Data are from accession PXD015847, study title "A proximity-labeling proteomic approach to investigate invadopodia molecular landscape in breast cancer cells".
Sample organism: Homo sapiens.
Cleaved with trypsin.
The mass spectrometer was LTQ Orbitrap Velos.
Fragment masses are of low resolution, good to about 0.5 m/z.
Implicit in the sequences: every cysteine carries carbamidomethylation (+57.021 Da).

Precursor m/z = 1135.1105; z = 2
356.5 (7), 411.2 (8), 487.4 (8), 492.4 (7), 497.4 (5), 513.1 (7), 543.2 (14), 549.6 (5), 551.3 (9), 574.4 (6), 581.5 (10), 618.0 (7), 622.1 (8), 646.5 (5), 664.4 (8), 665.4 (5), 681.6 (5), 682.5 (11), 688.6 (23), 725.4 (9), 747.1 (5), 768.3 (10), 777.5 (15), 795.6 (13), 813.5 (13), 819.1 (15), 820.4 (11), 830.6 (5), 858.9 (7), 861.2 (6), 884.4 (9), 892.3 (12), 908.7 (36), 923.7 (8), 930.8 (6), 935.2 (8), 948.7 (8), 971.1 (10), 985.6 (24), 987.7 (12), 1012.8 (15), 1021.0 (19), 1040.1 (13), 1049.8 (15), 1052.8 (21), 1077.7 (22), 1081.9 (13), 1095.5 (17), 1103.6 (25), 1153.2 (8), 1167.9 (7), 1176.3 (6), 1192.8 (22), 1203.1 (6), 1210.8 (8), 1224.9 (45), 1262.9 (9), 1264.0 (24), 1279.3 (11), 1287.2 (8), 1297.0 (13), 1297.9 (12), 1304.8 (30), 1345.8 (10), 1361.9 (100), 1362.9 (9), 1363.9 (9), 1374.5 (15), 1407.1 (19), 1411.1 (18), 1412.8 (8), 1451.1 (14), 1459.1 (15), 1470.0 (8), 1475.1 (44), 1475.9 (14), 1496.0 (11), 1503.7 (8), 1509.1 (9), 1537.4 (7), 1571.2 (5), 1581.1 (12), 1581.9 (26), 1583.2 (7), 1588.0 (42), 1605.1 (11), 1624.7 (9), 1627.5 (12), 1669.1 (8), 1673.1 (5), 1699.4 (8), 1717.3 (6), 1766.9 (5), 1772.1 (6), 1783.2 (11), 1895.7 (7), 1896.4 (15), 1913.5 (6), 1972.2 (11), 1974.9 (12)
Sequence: N[+0.9840]LAGPVEIIGNIM[+15.9949]EISNLLNK (very high)
Modifications: deamidation on N1 and oxidation on M13
Formula: C99H169N25O33S
Monoisotopic mass: 2268.2035 Da
Mass error: +1.3 ppm
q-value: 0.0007
Protein: SH3 and PX domain-containing protein 2A (SH3PXD2A, Q5TCZ1)
Protein's organism: Homo sapiens
Matched peaks:
356.5 y3-H2O
487.4 y4
681.6 y12^2+
682.5 b7
688.6 y6
777.5 b8-H2O
795.6 b8
908.7 b9
930.8 y8
985.6 y18^2+
1077.7 y9
1192.8 b12
1304.8 y11
1361.9 y12
1362.9 y12 13C
1475.1 y13
1581.9 b15
1588.0 y14
1669.1 b16